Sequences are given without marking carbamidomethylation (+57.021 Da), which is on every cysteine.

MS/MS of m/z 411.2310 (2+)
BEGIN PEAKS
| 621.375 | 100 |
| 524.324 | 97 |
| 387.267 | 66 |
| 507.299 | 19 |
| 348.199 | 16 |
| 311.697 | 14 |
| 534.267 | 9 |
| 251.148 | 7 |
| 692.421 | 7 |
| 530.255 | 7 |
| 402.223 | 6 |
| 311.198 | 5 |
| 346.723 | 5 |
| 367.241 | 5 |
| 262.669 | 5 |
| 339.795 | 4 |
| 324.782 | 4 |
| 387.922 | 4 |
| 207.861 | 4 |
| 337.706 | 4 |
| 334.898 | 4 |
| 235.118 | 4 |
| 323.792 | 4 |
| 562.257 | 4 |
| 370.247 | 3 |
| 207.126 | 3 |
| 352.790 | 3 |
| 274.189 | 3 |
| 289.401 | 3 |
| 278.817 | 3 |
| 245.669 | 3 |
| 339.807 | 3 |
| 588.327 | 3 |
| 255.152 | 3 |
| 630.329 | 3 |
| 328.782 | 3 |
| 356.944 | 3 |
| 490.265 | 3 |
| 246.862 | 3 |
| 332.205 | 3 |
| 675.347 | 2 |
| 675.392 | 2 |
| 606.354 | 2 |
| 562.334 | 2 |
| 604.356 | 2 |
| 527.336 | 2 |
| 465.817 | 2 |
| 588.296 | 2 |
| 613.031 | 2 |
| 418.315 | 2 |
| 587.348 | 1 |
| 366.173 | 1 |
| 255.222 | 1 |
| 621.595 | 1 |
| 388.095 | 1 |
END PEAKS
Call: EAAYLVR
Reliability: 0.60
Observed mass: 820.447 Da
Ions assigned: y2+ 274.189 | y3-NH3+ 370.247 | y3+ 387.267 | precursor-H2O++ 402.223 | b5-H2O+ 530.255 | y5-NH3+ 604.356 | y5+ 621.375 | y6-NH3+ 675.392 | y6+ 692.421

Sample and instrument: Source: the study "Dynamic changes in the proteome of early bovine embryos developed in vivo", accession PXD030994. Sampled organism(s): Bos taurus. Conditions of this sample: strain: Holstein (donor dams); material: pooled embryos; setting: developed in vivo; time: blastocyst. The proteins were cleaved with trypsin. Source instrument: timsTOF Pro.